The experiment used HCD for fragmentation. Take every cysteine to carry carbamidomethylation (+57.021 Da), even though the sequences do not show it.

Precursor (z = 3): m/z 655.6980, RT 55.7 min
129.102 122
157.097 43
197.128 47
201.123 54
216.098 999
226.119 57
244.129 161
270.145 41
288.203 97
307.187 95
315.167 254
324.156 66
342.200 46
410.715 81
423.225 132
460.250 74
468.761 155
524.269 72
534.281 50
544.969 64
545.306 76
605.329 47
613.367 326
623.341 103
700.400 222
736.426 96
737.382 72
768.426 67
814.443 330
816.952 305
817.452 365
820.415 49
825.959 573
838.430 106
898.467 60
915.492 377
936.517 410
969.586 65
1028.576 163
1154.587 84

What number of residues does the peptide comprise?
The peptide is 18 residues long.

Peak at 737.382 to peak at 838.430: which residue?
Here the gap is 101.048, a match for threonine (T) with its residue mass of 101.048.

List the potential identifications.
TNVPPEVTVLTNSPVELR (very strong)

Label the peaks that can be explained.
int(VP) at 197.128; int(VT) at 201.123; b2+ at 216.098; y2+ at 288.203; y5++ at 307.187; b3+ at 315.167; int(PPE) at 324.156; int(VPPE) at 423.225; int(PPEVT) at 524.269; y5+ at 613.367; int(PPEVTV) at 623.341; y6+ at 700.400; b7+ at 737.382; y14-H2O++ at 768.426; y7+ at 814.443; y15-H2O++ at 816.952; y15-NH3++ at 817.452; b8-H2O+ at 820.415; y15++ at 825.959; b8+ at 838.430; y8-NH3+ at 898.467; y8+ at 915.492; y9+ at 1028.576

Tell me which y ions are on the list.
y2, y5, y6, y7, y8, y9 and y15.

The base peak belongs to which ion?
Peak m/z 216.098 -> b2+: the first 2 residues (TN), charge 1+.

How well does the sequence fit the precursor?
The m/z calculates to 655.6932, so the error is +7.3 ppm.